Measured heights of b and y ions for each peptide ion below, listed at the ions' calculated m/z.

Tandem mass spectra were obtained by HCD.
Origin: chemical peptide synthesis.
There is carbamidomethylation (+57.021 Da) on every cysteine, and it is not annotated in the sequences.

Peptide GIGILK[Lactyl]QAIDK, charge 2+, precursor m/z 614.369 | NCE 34
147.113 14 y1
171.113 36 b2
228.134 46 b3
262.140 26 y2
341.218 19 b4
375.224 10 y3
387.721 2 y6++
444.263 14 y7++
446.261 24 y4
454.302 3 b5
500.806 2 y8++
574.320 24 y5
654.419 2 b6
774.436 67 y6
887.520 100 y7
1000.604 10 y8
1057.625 66 y9

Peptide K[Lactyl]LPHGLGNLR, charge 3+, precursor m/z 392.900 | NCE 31
175.119 65 y1
274.663 13 b4++
288.203 100 y2
303.174 8 b5++
314.207 5 b2
359.716 1 b6++
383.720 69 y7++
388.227 2 b7++
402.246 1 y3
411.260 3 b3
432.246 29 y8++
445.248 1 b8++
459.267 38 y4
488.788 3 y9++
572.352 8 y5
605.341 6 b5
629.373 41 y6
718.425 1 b6
766.432 2 y7

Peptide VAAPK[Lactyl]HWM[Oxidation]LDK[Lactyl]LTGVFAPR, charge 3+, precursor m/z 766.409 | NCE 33
171.113 79 b2
175.119 39 y1
242.150 25 b3
272.172 15 y2
343.209 10 y3
490.277 41 y4
589.346 12 y5
646.367 71 y6
747.415 100 y7
860.499 28 y8
879.953 9 y14++
1028.538 12 y16++
1060.615 14 y9
1064.056 8 y17++
1099.575 10 y18++
1175.642 22 y10
1237.603 15 b10
1288.726 10 y11

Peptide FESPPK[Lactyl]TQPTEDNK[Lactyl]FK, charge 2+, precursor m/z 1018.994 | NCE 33
147.113 6 y1
277.118 10 b2
294.181 11 y2
364.150 3 b3
461.203 2 b4
494.297 6 y3
608.340 17 y4
723.367 9 y5
758.372 3 b6
788.896 15 y12++
837.423 100 y13++
852.410 5 y6
859.420 2 b7
953.457 4 y7
987.478 4 b8
1050.510 65 y8
1178.569 6 y9
1279.616 19 y10
1479.733 7 y11
1576.785 23 y12
1673.838 5 y13

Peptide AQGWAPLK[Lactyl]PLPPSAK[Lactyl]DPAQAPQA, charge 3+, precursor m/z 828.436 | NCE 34
200.103 28 b2
218.114 13 y2
315.166 100 y3
386.203 19 y4
443.204 5 b4
514.241 12 b5
682.352 13 y7
724.378 7 b7
924.494 25 b8
1134.631 9 b10
1197.626 25 b22++
1349.670 8 y13

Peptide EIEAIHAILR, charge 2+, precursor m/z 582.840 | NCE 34
175.119 46 y1
243.134 24 b2
288.203 12 y2
305.195 32 y5++
361.737 9 y6++
372.177 12 b3
397.256 11 y7++
401.287 15 y3
443.214 15 b4
461.777 13 y8++
472.324 41 y4
518.319 7 y9++
609.383 100 y5
722.467 36 y6
764.394 5 b7
793.504 45 y7
922.547 87 y8

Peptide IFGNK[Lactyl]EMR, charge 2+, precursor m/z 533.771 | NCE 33
175.119 10 y1
261.160 7 b2
306.159 10 y2
318.181 1 b3
375.184 1 y5++
403.695 1 y6++
432.224 1 b4
435.202 5 y3
477.229 9 y7++
635.318 6 y4
749.361 7 y5
806.383 100 y6
953.451 44 y7

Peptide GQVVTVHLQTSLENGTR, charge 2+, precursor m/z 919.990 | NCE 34
175.119 19 y1
186.087 76 b2
285.156 63 b3
384.224 11 b4
447.231 17 y4
485.272 14 b5
576.274 4 y5
628.323 27 y11++
677.857 5 y12++
689.358 5 y6
721.399 18 b7
728.381 7 y13++
776.390 17 y7
777.915 6 y14++
834.483 8 b8
877.437 31 y8
1005.496 53 y9
1118.580 68 y10
1255.639 100 y11
1354.707 30 y12
1455.755 45 y13
1554.823 14 y14
1653.892 4 y15

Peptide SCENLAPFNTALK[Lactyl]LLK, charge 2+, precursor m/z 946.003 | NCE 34
147.113 4 y1
260.197 6 y2
373.281 7 y3
573.397 18 y4
608.869 2 y10++
686.481 10 y5
757.518 9 y6
858.566 5 y7
872.951 18 b15++
972.609 6 y8
1119.677 5 y9
1216.730 100 y10
1287.767 44 y11
1400.851 4 y12

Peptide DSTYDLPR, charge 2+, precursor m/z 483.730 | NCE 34
175.119 43 y1
203.066 10 b2
272.172 36 y2
332.177 5 y5++
385.256 93 y3
500.283 100 y4
663.346 89 y5
764.394 42 y6

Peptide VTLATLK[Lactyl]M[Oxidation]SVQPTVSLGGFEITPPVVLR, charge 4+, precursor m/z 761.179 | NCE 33
175.119 5 y1
201.123 10 b2
288.203 2 y2
292.200 8 y5++
314.207 6 b3
340.726 35 y6++
385.245 5 b4
387.271 3 y3
391.250 3 y7++
400.250 2 b7++
473.768 3 b8++
486.292 4 b5
486.340 3 y4
517.284 1 b9++
583.393 23 y5
599.376 5 b6
630.847 1 b11++
680.445 100 y6
781.493 51 y7
799.492 5 b7
891.512 2 y17++
894.577 23 y8
946.528 9 b8
1023.620 12 y9
1033.560 3 b9
1132.628 3 b10
1170.688 4 y10
1227.710 5 y11
1260.687 6 b11
1284.731 16 y12
1397.815 3 y13
1484.847 6 y14
1583.916 1 y15
1684.963 1 y16

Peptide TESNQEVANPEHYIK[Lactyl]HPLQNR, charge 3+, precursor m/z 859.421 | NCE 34
175.119 15 y1
231.098 42 b2
289.162 7 y2
314.182 5 y5++
318.130 10 b3
382.712 3 y6++
417.220 10 y3
432.173 5 b4
482.770 2 y7++
530.305 4 y4
560.231 7 b5
620.844 6 y9++
627.357 100 y5
689.274 4 b6
689.373 25 y10++
764.416 60 y6
802.421 58 y12++
859.442 29 y13++
894.961 38 y14++
944.495 24 y15++
964.532 35 y7
1009.016 23 y16++
1073.045 8 y17++
1077.616 32 y8
1130.067 5 y18++
1173.583 19 y19++
1240.680 33 y9
1377.739 19 y10
1603.834 16 y12

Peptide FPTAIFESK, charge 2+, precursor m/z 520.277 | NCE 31
147.113 100 y1
234.145 42 y2
245.128 48 b2
346.176 18 b3
363.187 19 y3
446.742 66 y8++
510.256 36 y4
530.297 7 b5
623.340 23 y5
677.366 11 b6
694.377 37 y6
795.425 83 y7
806.408 6 b7
892.477 16 y8

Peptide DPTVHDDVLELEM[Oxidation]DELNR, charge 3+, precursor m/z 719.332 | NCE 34
175.119 38 y1
213.087 8 b2
289.162 25 y2
314.135 5 b3
333.148 4 b6++
390.662 8 b7++
397.179 7 y6++
402.246 33 y3
413.203 6 b4
440.196 10 b8++
496.738 6 b9++
518.242 3 y8++
531.289 50 y4
550.262 18 b5
561.259 10 b10++
617.801 2 b11++
639.306 3 y10++
646.315 69 y5
665.289 23 b6
682.322 2 b12++
746.353 3 y12++
780.316 41 b7
793.351 57 y6
879.384 100 b8
922.393 46 y7
992.468 50 b9
1035.478 24 y8
1121.511 73 b10
1164.520 10 y9
1234.595 8 b11
1363.638 2 b12